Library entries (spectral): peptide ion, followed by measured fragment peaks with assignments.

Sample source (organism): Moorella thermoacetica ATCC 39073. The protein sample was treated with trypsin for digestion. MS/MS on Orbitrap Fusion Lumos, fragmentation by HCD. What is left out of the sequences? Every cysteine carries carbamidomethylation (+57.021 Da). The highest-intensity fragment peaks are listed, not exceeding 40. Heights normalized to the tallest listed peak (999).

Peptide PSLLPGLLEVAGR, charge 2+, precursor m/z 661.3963
120.081 ... 82
129.102 ... 25
136.076 ... 106
147.113 ... 25
157.097 ... 25 [a2+]
167.081 ... 47 [b2-H2O+]
169.133 ... 18
173.128 ... 18 [internal-SL-CO]
175.120 ... 44 [y1+]
178.238 ... 26
178.258 ... 20
183.149 ... 22
185.092 ... 87 [b2+]
199.181 ... 38 [internal-LL-CO]
201.123 ... 19 [internal-SL]
207.113 ... 65
215.139 ... 22
227.175 ... 26 [internal-LL]
233.165 ... 72
235.107 ... 62
261.160 ... 121
280.166 ... 187 [b3-H2O+]
298.176 ... 289 [b3+]
329.150 ... 55
332.197 ... 94
383.266 ... 84 [a4+]
402.248 ... 21 [y4+]
411.262 ... 50 [b4+]
456.269 ... 43 [y9++]
468.269 ... 17
531.290 ... 20 [y5+]
644.369 ... 22 [y6+]
668.375 ... 39
732.372 ... 46
814.482 ... 54 [y8+]
894.506 ... 26 [y9-NH3+]
911.532 ... 999 [y9+]
1024.618 ... 81 [y10+]
1137.717 ... 37 [y11+]
1224.739 ... 41 [y12+]
P(correct): 0.99

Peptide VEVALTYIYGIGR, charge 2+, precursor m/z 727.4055
110.072 ... 117
120.081 ... 76
129.103 ... 156
136.076 ... 115 [immonium Y]
143.118 ... 94 [internal-VA-CO]
157.134 ... 63 [internal-AL-CO]
171.113 ... 98 [internal-VA]
173.129 ... 91
175.119 ... 249 [y1+]
178.242 ... 140
183.113 ... 77
183.150 ... 80
185.129 ... 79 [internal-AL]
186.124 ... 101
199.181 ... 119
201.123 ... 552 [a2+]
227.102 ... 66
229.118 ... 999 [b2+]
232.141 ... 94 [y2+]
284.198 ... 86 [internal-VAL]
300.156 ... 164 [internal-EVA]
312.156 ... 74
328.187 ... 265 [b3+]
340.187 ... 64
387.692 ... 92
399.226 ... 135 [b4+]
402.247 ... 177 [y4+]
411.232 ... 70
413.242 ... 81 [internal-EVAL]
565.310 ... 262 [y5+]
566.310 ... 572
678.397 ... 250 [y6+]
841.458 ... 503 [y7+]
864.504 ... 84
876.381 ... 70
942.506 ... 801 [y8+]
1055.592 ... 407 [y9+]
1126.628 ... 468 [y10+]
1199.662 ... 72
1225.695 ... 293 [y11+]
P(correct): 0.99